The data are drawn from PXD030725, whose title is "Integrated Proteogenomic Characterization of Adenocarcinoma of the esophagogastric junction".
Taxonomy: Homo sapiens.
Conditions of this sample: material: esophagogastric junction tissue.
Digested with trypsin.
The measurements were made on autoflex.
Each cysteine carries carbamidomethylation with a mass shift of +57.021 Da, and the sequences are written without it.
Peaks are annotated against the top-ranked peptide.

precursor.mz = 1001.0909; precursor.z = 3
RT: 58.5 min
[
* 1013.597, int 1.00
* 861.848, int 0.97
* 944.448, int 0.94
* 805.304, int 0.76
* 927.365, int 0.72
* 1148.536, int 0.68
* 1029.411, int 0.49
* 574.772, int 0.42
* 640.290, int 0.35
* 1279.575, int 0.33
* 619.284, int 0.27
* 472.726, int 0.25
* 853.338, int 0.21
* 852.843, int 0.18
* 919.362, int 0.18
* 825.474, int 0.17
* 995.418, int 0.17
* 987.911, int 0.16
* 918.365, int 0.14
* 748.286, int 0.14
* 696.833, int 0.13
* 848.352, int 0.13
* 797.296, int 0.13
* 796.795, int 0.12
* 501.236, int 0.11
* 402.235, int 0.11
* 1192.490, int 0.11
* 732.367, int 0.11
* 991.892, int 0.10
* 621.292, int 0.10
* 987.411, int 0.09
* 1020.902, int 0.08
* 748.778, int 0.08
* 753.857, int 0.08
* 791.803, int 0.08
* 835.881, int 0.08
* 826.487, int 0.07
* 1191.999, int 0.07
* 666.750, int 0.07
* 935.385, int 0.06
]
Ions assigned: 402.235 (y4) | 619.284 (y6) | 732.367 (y7) | 944.448 (y9) | 472.726 (y9++) | 501.236 (y10++) | 1148.536 (y11) | 574.772 (y11++) | 1279.575 (y12) | 640.290 (y12++) | 696.833 (y13++) | 753.857 (y14++) | 666.750 (b12++) | 748.286 (b13++) | 805.304 (b14++) | 861.848 (b15++) | 927.365 (b16++) | 1029.411 (b18++) | 1191.999 (b21++) | 796.795 (b14-NH3++) | 852.843 (b15-H2O++) | 853.338 (b15-NH3++) | 918.365 (b16-H2O++) | 991.892 (b17-H2O++) | 1020.902 (b18-NH3++) | 995.418 (parent-NH3+++) | 797.296 (b14-NH3++ isotope)
Rank 1: SLDQTDM[+15.9949]HGDSEYNIMFGPDICGPGTK, good, 90%
PTMs: oxidation on M7
Formula: C125H189N33O47S3
Precursor mass error: -2.2 ppm
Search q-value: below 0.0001
Protein: Calreticulin (CALR, P27797)
Protein positions: 116-142
Neutral mass: 3000.251 Da